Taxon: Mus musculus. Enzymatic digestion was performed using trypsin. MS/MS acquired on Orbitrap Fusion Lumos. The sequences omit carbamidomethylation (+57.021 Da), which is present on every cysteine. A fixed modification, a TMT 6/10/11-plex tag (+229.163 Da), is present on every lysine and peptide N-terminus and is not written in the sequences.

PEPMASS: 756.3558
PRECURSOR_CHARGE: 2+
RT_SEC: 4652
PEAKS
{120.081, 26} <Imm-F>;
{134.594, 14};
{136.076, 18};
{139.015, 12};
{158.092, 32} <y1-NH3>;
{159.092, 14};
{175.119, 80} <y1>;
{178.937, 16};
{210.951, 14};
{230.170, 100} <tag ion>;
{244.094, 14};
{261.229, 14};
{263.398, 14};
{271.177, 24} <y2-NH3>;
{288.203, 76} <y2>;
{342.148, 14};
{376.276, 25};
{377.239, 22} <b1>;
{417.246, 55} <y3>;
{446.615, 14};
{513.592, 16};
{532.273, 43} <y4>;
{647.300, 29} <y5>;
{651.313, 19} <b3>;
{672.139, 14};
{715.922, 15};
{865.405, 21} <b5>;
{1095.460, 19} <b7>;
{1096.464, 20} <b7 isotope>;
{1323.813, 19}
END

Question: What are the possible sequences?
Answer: FCNVDDDELR 99%

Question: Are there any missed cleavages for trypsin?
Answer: Missed sites: 0.

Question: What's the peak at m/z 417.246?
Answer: What appears at m/z 417.246 is y3, namely the last 3 residues (ELR), charge 1+.